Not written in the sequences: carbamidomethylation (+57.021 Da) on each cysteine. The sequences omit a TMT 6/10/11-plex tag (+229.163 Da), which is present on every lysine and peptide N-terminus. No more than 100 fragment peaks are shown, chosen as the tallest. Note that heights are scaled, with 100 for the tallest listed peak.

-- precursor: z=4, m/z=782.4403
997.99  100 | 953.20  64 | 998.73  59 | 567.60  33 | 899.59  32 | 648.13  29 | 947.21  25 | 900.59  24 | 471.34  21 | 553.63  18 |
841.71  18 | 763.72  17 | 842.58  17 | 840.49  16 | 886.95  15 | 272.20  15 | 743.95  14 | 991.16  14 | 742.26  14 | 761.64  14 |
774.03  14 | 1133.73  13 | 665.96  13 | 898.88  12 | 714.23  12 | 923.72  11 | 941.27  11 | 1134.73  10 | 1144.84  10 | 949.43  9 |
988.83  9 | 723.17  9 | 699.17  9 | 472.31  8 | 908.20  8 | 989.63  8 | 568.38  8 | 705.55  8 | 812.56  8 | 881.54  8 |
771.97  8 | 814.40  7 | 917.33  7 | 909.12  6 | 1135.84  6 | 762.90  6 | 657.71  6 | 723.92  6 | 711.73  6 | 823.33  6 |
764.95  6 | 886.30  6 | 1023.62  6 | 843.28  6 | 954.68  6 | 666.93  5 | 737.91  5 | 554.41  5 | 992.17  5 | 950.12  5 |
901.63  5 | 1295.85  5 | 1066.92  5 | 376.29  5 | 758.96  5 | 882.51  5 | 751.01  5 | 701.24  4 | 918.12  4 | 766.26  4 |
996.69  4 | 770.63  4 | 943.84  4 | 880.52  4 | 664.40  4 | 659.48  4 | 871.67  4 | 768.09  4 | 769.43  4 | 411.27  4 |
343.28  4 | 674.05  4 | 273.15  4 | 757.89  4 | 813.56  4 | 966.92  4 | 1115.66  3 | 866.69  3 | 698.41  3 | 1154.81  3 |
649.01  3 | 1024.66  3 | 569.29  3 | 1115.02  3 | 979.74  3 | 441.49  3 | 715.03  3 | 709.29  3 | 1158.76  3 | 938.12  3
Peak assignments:
272.20 y(2) +PR
840.49 y(8)
648.13 y(10) 2+ +PK
742.26 y(12) 2+ +ST
898.88 y(15) 2+ +LLS
949.43 y(16) 2+ +T
997.99 y(17) 2+ +P
343.28 b(1) +L
471.34 b(2) +Q
812.56 b(5) +PPF
899.59 b(6) +S
996.69 b(7) +P
1133.73 b(8) +H
567.60 b(8) 2+
723.17 b(11) 2+ +PTL
866.69 b(14) 2+ +LSS
988.83 y(17)-H2O 2+
881.54 b(6)-H2O
1115.66 b(8)-H2O
908.20 b(15)-H2O 2+
472.31 b(2) isotope
813.56 b(5) isotope
900.59 b(6) isotope
1134.73 b(8) isotope
Shortlist: {"LQPPFSPHPTLLSSTPKPPGTSEPR": "99%"}
Elemental formula: C137[13C]8H230N34[15N]2O40
Explained intensity: 39%
Bonds covered: 14 of 24
Protein match: Ubiquitin carboxyl-terminal hydrolase 36 (USP36, Q9P275)
Taxon: Homo sapiens
Residues whose order the peaks leave open: P3-F5, L12-S13, P16-K17, P18-E23, P24-R25

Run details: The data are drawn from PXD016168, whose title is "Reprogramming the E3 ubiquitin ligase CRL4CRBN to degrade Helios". Species of origin: Homo sapiens. Protein cleavage by trypsin. Peptides were fragmented with CID and the spectra were recorded on Orbitrap Fusion Lumos. Fragment masses are of low resolution, good to about 0.5 m/z.